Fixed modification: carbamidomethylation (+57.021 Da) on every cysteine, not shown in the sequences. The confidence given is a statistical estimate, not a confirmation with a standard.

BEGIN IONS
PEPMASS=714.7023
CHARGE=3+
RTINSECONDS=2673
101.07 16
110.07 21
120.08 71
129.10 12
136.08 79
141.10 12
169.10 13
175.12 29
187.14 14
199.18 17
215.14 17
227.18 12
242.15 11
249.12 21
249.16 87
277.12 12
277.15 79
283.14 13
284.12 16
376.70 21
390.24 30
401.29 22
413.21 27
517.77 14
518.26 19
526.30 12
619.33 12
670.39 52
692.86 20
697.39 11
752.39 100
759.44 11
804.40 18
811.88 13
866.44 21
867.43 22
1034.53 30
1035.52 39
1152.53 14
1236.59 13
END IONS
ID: YLLLQQFSN[Deamidated]PANPEIHEK
Confidence in the match: 0.50
Other possibilities: YLLLQQFSNPAN[Deamidated]PEIHEK [0.45]
Positional isomers that this scan does not fully resolve.
Peak identities, assuming the first:
imm. Q: 101.07
imm. H: 110.07
imm. F: 120.08
y1-H2O: 129.10
imm. Y: 136.08
int. PA-CO: 141.10
int. PA: 169.10
int. LL-CO: 199.18
int. LL: 227.18
int. LQ: 242.15
a2: 249.16
b2: 277.15
int. PAN: 283.14
int. N[Deamidated]PA: 284.12
y6 2+: 376.70
b3: 390.24
y3: 413.21
y9 2+: 517.77
y4: 526.30
y6: 752.39
b6: 759.44
y14-NH3 2+: 811.88
y7: 866.44
y9: 1034.53
y11: 1236.59

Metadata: Digestion enzyme: trypsin. Run on Orbitrap Exploris 480, fragmented with HCD.